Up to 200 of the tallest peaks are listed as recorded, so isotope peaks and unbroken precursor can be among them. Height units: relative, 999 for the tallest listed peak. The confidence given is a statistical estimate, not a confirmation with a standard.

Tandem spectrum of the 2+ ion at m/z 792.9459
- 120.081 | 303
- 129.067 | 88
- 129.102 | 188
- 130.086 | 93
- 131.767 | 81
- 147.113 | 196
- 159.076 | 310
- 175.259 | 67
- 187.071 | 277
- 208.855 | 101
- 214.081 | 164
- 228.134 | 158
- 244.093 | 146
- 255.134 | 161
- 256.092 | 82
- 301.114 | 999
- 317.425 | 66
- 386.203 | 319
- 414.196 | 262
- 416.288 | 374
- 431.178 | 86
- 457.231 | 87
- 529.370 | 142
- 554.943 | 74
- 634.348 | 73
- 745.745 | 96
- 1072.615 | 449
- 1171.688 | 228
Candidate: DAGGLVSDDIIIGLVK, almost certain
Modifications: none
Theoretical neutral mass: 1583.8770 Da
Mass error: +0.1 ppm
Intensity explained: 78%
Backbone bonds with an ion: 8 of 15
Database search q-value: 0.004
Neutral mass: 1583.877 Da
Peptide ends: one end was not made by the enzyme
Peak annotations: [(147.113, "y1 +K"), (416.288, "y4 +GLV"), (529.370, "y5 +I"), (1072.615, "y10"), (1171.688, "y11 +V"), (187.071, "b2 +DA"), (244.093, "b3 +G"), (301.114, "b4 +G"), (414.196, "b5 +L"), (129.102, "y1-H2O"), (130.086, "y1-NH3"), (159.076, "a2"), (386.203, "a5"), (129.067, "int AG"), (228.134, "int GGL"), (431.178, "int SDDI"), (457.231, "int DDII")]

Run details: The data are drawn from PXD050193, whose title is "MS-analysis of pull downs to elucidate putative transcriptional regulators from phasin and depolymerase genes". The sample analysed here came from Cupriavidus necator H16. Sample details: strain: Re2058/pCB113 (derived from H16); material: promoter pull-down eluate from crude protein extract; medium: mineral salts medium with canola oil and urea; treatment: promoter DNA pull-down. Cleaved with trypsin. Measurements were performed with Q Exactive HF as the instrument. Fragment peaks have been charge-reduced to 1+ wherever their charge could be determined.